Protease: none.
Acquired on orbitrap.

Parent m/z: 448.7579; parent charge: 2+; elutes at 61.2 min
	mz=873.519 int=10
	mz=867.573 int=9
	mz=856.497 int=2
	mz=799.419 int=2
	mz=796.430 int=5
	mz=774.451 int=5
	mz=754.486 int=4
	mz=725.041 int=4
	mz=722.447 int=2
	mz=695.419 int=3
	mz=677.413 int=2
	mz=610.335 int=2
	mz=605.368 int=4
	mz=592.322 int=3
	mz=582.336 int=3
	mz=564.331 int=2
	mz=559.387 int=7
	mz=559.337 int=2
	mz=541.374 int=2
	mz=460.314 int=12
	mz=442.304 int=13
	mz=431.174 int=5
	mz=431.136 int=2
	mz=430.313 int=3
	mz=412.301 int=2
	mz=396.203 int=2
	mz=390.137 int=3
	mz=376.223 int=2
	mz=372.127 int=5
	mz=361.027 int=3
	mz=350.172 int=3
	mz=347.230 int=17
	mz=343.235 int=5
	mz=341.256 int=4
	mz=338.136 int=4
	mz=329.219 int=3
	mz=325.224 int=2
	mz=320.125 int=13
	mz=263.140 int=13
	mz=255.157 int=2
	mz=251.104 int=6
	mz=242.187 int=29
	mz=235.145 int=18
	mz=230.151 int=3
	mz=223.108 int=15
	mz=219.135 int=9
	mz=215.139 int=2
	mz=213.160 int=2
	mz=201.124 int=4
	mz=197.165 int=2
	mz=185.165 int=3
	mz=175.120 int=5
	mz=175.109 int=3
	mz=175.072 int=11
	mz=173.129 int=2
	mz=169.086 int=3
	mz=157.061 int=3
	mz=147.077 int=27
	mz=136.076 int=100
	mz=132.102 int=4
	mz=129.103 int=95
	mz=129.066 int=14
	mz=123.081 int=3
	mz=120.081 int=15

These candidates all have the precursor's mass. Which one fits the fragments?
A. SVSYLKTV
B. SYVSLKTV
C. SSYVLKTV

Choose C, SSYVLKTV. Looking at matched b and y ions, we get 3 for A, 5 for B and 7 for C.

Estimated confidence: 99%
Peak annotations: 219.135 y(2) | 347.230 y(3) | 460.314 y(4) | 559.387 y(5) | 722.447 y(6) | 175.072 b(2) | 338.136 b(3) | 201.124 y(2)-H2O | 329.219 y(3)-H2O | 442.304 y(4)-H2O | 541.374 y(5)-H2O | 157.061 b(2)-H2O | 320.125 b(3)-H2O | 147.077 a(2) | 325.224 internal LKT-H2O | 341.256 internal VLK | 343.235 internal LKT | 350.172 internal SYV | 376.223 internal YVL | 136.076 imm Y